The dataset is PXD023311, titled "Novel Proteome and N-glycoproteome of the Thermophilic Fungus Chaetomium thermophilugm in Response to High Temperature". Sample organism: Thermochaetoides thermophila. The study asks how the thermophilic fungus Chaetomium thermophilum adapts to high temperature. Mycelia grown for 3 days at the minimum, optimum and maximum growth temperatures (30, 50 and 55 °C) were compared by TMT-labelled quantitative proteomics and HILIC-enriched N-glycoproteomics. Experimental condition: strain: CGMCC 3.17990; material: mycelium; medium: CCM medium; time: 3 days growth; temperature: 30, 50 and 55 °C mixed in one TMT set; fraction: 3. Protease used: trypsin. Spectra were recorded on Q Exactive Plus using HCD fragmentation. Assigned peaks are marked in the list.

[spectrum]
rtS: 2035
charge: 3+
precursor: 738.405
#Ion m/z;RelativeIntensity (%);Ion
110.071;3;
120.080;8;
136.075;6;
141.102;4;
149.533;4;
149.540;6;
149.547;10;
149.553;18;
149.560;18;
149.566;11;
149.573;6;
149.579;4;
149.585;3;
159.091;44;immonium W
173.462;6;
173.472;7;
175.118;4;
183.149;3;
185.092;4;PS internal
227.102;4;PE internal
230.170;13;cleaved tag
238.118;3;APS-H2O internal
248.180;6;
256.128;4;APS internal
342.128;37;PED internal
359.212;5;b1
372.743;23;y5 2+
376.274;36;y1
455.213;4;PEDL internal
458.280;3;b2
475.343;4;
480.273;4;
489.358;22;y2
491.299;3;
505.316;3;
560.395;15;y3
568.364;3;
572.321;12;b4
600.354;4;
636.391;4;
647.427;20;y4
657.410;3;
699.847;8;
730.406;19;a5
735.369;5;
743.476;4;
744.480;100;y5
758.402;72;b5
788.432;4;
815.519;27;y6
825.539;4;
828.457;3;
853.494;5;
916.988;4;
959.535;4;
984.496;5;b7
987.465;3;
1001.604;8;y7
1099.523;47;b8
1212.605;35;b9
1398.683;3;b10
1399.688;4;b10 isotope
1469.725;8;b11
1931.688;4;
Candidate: (tmt)-EVGGWPEDLWAPSALK(tmt) (99%)
Modified residues: a TMT 6/10/11-plex tag on the N-terminus and a TMT 6/10/11-plex tag on K16 | Molecular formula: C98[13C]8H159N21[15N]2O28 | Calculated monoisotopic mass: 2212.1934 Da | Intensity explained: 74% | Protein's organism: Chaetomium thermophilum | Observed mass: 2212.193 Da